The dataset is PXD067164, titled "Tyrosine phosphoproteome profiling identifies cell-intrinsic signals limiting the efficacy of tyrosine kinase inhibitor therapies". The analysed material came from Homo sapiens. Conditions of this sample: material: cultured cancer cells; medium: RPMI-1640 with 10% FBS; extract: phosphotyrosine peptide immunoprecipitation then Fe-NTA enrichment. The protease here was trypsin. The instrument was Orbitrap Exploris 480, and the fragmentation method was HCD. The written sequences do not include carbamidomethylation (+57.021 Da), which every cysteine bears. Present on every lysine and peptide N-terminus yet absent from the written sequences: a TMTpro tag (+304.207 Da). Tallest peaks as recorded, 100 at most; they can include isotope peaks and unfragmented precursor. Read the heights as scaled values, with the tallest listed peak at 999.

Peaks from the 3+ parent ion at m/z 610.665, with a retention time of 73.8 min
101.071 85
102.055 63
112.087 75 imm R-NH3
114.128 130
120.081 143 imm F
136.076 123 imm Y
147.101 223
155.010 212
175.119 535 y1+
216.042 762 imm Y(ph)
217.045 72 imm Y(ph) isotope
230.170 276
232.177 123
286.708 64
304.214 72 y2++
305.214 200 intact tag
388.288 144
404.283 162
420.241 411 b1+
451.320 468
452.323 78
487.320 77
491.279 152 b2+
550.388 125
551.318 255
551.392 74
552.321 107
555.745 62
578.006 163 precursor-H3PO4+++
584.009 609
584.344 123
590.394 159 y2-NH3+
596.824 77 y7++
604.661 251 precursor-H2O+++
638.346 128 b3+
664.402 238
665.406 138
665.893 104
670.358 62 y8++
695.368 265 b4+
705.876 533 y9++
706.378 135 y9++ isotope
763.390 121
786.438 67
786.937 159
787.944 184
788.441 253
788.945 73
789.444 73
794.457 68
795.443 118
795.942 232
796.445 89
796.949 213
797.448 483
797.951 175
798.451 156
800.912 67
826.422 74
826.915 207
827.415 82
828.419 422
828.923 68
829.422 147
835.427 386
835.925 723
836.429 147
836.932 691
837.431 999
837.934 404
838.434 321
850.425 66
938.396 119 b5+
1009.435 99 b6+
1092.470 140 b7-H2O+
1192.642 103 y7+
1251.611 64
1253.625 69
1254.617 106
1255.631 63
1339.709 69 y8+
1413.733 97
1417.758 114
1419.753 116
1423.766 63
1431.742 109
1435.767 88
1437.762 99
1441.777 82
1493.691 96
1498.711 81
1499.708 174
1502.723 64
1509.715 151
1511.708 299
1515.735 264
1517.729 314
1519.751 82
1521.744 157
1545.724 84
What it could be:
* DAFGY(ph)ATLKR, 99%
Modified residues: phosphorylation on Y5; Molecular formula: C68[13C]14H131N16[15N]4O24P; Calculated monoisotopic mass: 1828.9734 Da; Explained intensity: 26%; Neutral mass: 1828.973 Da; Residues whose order the peaks leave open: T7-L8